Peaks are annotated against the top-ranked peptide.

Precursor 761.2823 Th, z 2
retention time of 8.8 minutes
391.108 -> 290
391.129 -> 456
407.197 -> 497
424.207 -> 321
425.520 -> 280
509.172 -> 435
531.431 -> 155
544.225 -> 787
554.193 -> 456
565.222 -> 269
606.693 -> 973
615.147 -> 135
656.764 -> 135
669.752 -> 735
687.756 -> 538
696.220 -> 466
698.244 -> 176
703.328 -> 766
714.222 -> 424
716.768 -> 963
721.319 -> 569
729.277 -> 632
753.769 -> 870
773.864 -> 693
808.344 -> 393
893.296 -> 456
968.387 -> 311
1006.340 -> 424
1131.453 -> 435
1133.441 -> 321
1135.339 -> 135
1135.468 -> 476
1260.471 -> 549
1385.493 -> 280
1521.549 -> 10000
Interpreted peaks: 721.319: y5, 808.344: y6, 968.387: y7, 1131.453: y8, 1260.471: y9, 687.756: y10(2+), 391.129: b3, 554.193: b4, 714.222: b5, 606.693: b9(2+), 407.197: y3-NH3, 696.220: b5-H2O
Match: M(ox)NEYC(cam)SHC(cam)NYK
Est. probability: 99%
Calculated mass: 1520.5483 Da; Error: +1.2 ppm; Share of listed intensity explained: 24%; Residues whose order the peaks leave open: H7-N9, Y10-K11

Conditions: The sample was prepared from Flavobacterium johnsoniae. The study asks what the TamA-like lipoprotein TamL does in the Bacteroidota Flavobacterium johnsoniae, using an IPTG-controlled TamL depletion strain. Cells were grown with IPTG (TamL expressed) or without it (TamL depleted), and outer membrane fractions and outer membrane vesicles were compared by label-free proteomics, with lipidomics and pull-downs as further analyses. Conditions of this sample: medium: CYE medium. Proteins were subjected to digestion with trypsin. Source instrument: timsTOF Pro.